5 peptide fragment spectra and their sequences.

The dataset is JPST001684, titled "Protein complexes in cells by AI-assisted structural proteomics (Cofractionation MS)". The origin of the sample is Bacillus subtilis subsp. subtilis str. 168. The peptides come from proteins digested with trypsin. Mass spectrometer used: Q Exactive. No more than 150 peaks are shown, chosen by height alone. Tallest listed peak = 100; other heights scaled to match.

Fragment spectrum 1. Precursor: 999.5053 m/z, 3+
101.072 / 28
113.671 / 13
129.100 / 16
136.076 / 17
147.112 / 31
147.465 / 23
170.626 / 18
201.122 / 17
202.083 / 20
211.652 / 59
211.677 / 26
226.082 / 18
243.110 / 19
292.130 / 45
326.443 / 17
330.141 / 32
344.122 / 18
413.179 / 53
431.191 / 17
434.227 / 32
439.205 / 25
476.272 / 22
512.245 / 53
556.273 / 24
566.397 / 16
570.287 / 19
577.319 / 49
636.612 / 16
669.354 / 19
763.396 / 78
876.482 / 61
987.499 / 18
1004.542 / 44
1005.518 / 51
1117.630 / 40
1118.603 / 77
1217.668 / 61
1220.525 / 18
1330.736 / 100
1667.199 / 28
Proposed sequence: SNQTVYQFIAENQNELLQLWTDTLK, 0.90
Theoretical neutral mass: 2995.4927 Da | Mass error: +0.5 ppm
Assigned peaks: 101.072 Imm-Q, 136.076 Imm-Y, 147.112 y1, 202.083 b2, 330.141 b3, 413.179 b4-H2O, 431.191 b4, 476.272 y4, 512.245 b5-H2O, 577.319 y5, 763.396 y6, 876.482 y7, 1004.542 y8, 1117.630 y9

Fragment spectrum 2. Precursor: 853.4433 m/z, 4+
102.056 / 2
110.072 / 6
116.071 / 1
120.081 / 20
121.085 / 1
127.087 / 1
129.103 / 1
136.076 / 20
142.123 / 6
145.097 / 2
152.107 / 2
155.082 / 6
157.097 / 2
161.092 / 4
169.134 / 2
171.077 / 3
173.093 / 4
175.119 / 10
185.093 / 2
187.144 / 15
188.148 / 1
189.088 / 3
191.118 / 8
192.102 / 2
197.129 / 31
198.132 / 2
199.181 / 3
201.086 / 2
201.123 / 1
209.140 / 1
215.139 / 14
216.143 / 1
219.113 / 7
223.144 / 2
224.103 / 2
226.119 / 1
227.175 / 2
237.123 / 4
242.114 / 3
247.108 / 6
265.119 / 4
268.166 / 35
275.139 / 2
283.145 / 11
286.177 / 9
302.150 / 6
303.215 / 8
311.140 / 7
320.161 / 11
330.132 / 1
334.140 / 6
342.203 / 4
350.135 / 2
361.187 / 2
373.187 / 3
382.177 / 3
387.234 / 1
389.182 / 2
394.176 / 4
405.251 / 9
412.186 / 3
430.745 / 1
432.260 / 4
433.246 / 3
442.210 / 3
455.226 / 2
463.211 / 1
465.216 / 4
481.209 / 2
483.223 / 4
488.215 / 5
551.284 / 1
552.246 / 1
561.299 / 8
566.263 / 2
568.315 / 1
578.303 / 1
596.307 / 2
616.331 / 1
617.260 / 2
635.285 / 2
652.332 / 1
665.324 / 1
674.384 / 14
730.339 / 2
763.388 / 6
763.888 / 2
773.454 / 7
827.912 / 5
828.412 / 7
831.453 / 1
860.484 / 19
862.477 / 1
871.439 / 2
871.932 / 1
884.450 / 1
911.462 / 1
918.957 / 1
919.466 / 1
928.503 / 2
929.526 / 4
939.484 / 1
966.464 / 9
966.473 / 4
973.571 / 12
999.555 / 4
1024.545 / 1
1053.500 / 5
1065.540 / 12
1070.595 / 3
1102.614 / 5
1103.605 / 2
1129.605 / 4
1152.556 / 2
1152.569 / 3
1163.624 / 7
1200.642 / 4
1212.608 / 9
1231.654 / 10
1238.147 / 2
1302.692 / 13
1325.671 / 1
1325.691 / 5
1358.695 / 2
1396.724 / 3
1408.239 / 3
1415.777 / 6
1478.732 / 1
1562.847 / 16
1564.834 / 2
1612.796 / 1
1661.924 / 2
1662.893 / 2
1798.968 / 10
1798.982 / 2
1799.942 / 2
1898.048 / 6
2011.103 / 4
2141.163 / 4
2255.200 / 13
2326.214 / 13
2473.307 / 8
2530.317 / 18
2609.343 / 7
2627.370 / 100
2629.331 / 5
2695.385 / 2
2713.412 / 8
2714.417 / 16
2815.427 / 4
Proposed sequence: ITAFYTSPGFADEIVHVFLAEELSVLEEKR, 0.99
Theoretical neutral mass: 3409.7446 Da | Mass error: -0.1 ppm
Assigned peaks: 102.056 Imm-E, 110.072 Imm-H, 120.081 Imm-F, 121.085 Imm-F M+1, 127.087 internal PG-CO, 136.076 Imm-Y, 145.097 internal TA-CO, 155.082 internal PG, 157.097 internal SP-CO, 161.092 internal TS-CO, 171.077 internal TS-H2O, 173.093 internal TA, 175.119 y1, 185.093 internal SP, 187.144 a2, 188.148 a2 M+1, 189.088 internal TS, 191.118 internal AF-CO, 197.129 b2-H2O, 198.132 b2-H2O M+1, 201.086 internal AE, 201.123 internal LS, 215.139 b2, 216.143 b2 M+1, 219.113 internal AF, 224.103 internal SPG-H2O, 237.123 internal YT-CO, 242.114 internal SPG, 247.108 internal YT-H2O, 265.119 internal YT, 268.166 b3-H2O, 283.145 internal FY-CO, 286.177 b3, 302.150 internal PGF, 303.215 y2, 311.140 internal FY, 320.161 internal TAF, 330.132 internal AEE, 334.140 internal FAD, 342.203 internal EIV, 373.187 internal PGFA, 382.177 internal AFY, 387.234 y6 2+, 389.182 internal SPGF, 394.176 internal FYT-H2O, 405.251 a4, 412.186 internal FYT, 430.745 y7 2+, 432.260 y3, 433.246 b4, 483.223 internal TAFY, 488.215 internal PGFAD, 561.299 y4, 568.315 a5, 578.303 b5-H2O, 596.307 b5, 616.331 y10 2+, 617.260 internal PGFADE, 674.384 y5, 773.454 y6, 831.453 y14 2+, 860.484 y7, 973.571 y8, 1070.595 y18 2+, 1102.614 y9, 1163.624 y20 2+, 1231.654 y10, 1302.692 y11, 1408.239 y25 2+, 1415.777 y12, 1562.847 y13, 1612.796 b15, 1661.924 y14, 1798.968 y15, 1898.048 y16, 2255.200 y19, 2326.214 y20, 2473.307 y21, 2530.317 y22, 2609.343 y23-H2O, 2627.370 y23, 2714.417 y24

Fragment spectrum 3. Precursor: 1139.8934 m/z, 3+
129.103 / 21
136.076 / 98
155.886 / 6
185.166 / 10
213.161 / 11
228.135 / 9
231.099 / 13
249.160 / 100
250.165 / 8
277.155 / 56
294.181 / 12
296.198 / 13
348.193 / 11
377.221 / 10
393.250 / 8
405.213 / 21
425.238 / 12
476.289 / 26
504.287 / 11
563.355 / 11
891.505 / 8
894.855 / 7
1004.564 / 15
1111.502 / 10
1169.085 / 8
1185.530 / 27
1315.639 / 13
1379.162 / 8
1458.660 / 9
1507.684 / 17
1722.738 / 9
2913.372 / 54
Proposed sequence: YLAGVSAQYESEVVYHNMKEDLEAQGIVFK, 0.90
Theoretical neutral mass: 3416.6599 Da | Mass error: -0.4 ppm
Assigned peaks: 129.103 y1-H2O, 136.076 Imm-Y, 185.166 internal IV-CO, 213.161 internal IV, 228.135 internal AGV, 249.160 a2, 250.165 a2 M+1, 277.155 b2, 294.181 y2, 348.193 b3, 377.221 a4, 393.250 y3, 405.213 b4, 476.289 a5, 504.287 b5, 563.355 y5

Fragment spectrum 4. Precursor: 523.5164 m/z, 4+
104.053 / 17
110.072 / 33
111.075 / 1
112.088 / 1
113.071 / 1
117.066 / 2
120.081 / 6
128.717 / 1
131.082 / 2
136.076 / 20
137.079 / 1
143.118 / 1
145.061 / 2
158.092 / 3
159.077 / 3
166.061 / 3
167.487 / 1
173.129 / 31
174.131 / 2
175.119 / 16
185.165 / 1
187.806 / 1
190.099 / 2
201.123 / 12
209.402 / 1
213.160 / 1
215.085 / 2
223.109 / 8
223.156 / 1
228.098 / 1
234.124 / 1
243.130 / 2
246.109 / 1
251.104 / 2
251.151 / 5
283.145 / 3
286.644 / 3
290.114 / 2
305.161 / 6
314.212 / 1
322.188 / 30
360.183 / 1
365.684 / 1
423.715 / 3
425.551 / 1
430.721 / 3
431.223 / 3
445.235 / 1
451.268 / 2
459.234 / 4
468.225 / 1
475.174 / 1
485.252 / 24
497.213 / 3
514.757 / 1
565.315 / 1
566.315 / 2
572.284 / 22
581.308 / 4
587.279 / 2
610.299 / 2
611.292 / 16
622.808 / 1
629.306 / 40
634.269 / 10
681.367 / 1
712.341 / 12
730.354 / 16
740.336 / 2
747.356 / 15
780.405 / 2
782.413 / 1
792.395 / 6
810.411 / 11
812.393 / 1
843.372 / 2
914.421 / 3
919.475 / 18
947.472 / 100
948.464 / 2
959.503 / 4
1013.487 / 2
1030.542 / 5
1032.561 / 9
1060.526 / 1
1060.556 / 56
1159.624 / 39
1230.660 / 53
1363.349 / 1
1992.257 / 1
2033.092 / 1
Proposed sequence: SIIHNSSAHIVAMTGSYFR, 0.99
Theoretical neutral mass: 2090.0367 Da | Mass error: -0.1 ppm
Assigned peaks: 104.053 Imm-M, 110.072 Imm-H, 111.075 Imm-H M+1, 112.088 Imm-R-NH3, 117.066 internal GS-CO, 120.081 Imm-F, 131.082 internal SA-CO, 136.076 Imm-Y, 137.079 Imm-Y M+1, 145.061 internal GS, 158.092 y1-NH3, 159.077 internal SA, 173.129 a2, 174.131 a2 M+1, 175.119 y1, 185.165 internal IV-CO, 201.123 b2, 213.160 internal IV, 223.109 internal SY-CO, 223.156 internal IH-CO, 228.098 internal SSA-H2O, 243.130 y3 2+, 246.109 internal SSA, 251.104 internal SY, 251.151 internal IH, 286.644 y4 2+, 305.161 y2-NH3, 314.212 b3, 322.188 y2, 365.684 y6 2+, 451.268 b4, 468.225 y3-NH3, 485.252 y3, 565.315 b5, 572.284 y4, 611.292 y5-H2O, 629.306 y5, 712.341 y6-H2O, 730.354 y6, 782.413 a8, 792.395 b8-H2O, 810.411 b8, 914.421 y8-H2O, 919.475 a9, 947.472 b9, 1013.487 y9-H2O, 1032.561 a10, 1060.556 b10, 1159.624 b11, 1230.660 b12

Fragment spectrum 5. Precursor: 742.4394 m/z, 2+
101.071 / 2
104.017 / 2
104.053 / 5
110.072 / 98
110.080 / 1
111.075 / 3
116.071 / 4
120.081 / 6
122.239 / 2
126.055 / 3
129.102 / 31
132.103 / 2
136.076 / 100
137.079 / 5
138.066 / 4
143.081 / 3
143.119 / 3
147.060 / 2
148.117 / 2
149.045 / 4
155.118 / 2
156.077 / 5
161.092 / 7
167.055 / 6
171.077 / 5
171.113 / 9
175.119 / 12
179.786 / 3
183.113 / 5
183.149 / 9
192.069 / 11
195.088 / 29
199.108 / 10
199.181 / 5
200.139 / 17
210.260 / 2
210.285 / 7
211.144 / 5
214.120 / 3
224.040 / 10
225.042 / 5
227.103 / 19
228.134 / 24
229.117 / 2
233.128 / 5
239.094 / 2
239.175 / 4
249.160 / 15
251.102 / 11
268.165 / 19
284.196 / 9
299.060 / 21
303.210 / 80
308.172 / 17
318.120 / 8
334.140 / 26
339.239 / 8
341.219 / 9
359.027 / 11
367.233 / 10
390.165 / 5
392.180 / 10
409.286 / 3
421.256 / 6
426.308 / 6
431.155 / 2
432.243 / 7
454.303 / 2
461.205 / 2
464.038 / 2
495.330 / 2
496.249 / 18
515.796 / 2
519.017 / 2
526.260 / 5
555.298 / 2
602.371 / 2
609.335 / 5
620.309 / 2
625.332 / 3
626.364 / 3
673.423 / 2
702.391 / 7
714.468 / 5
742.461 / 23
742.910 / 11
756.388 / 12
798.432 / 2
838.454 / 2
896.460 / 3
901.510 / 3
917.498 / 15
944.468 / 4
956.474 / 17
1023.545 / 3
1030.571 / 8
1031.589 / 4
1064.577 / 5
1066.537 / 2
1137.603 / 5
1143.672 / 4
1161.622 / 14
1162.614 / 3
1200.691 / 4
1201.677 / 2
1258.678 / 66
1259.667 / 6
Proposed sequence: LGLGLIEDIKGVEK, 0.90
Theoretical neutral mass: 1482.8657 Da | Mass error: -1.0 ppm
Assigned peaks: 129.102 y1-H2O, 143.119 a2, 171.113 b2, 284.196 b3, 341.219 b4, 426.308 a5, 432.243 y4, 454.303 b5, 515.796 y9 2+, 673.423 y6, 917.498 y8, 1030.571 y9, 1143.672 y10, 1200.691 y11